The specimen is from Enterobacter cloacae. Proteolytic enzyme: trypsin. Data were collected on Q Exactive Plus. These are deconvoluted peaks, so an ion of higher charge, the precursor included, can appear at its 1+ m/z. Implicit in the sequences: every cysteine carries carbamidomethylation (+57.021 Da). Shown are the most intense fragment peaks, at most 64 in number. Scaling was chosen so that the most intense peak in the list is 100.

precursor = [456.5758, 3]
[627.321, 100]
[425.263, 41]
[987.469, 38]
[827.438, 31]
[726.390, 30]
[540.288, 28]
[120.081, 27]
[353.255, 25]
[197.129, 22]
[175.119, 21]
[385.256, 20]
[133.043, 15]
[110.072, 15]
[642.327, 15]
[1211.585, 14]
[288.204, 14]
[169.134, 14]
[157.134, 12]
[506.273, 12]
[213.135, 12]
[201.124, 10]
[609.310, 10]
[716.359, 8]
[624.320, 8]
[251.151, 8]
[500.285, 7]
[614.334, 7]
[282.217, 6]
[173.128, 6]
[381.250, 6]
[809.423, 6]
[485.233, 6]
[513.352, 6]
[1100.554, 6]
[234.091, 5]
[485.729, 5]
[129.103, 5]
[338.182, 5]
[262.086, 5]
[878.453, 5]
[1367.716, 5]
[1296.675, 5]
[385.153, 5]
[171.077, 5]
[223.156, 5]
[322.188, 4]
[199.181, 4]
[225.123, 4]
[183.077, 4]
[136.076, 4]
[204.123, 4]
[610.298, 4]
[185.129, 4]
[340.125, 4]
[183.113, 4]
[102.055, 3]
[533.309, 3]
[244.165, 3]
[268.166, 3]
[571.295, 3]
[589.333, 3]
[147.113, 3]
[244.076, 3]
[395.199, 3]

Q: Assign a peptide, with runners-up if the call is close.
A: {"ALT[-18.0106]ICTVSDHIR": "very likely"}

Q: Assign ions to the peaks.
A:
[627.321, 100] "y5"
[425.263, 41] "y3"
[987.469, 38] "y8"
[827.438, 31] "y7"
[726.390, 30] "y6"
[540.288, 28] "y4"
[120.081, 27] "n/a"
[353.255, 25] "a4"
[197.129, 22] "int(LT[-18.0106])"
[175.119, 21] "y1"
[385.256, 20] "n/a"
[133.043, 15] "imm(C(cam))"
[110.072, 15] "imm(H)"
[642.327, 15] "b6"
[1211.585, 14] "n/a"
[288.204, 14] "y2"
[169.134, 14] "int(LT[-18.0106]-CO)"
[157.134, 12] "a2"
[506.273, 12] "n/a"
[213.135, 12] "y3 2+"
[201.124, 10] "int(TV)"
[609.310, 10] "y5-H2O"
[716.359, 8] "n/a"
[624.320, 8] "b6-H2O"
[251.151, 8] "int(HI)"
[500.285, 7] "n/a"
[614.334, 7] "a6"
[282.217, 6] "n/a"
[173.128, 6] "int(TV-CO)"
[381.250, 6] "b4"
[809.423, 6] "y7-H2O"
[485.233, 6] "y8-H2O 2+"
[513.352, 6] "n/a"
[1100.554, 6] "y9"
[234.091, 5] "int(CT-CO)"
[485.729, 5] "y8-NH3 2+"
[129.103, 5] "n/a"
[338.182, 5] "n/a"
[262.086, 5] "int(CT)"
[878.453, 5] "n/a"
[1367.716, 5] "precursor"
[1296.675, 5] "y11"
[385.153, 5] "n/a"
[171.077, 5] "n/a"
[223.156, 5] "int(HI-CO)"
[322.188, 4] "n/a"
[199.181, 4] "n/a"
[225.123, 4] "n/a"
[183.077, 4] "n/a"
[136.076, 4] "n/a"
[204.123, 4] "n/a"
[610.298, 4] "y5-NH3"
[185.129, 4] "b2"
[340.125, 4] "int(SDH)"
[183.113, 4] "int(TV-H2O)"
[102.055, 3] "n/a"
[533.309, 3] "n/a"
[244.165, 3] "n/a"
[268.166, 3] "b3"
[571.295, 3] "n/a"
[589.333, 3] "n/a"
[147.113, 3] "n/a"
[244.076, 3] "int(CT-H2O)"
[395.199, 3] "y10 3+"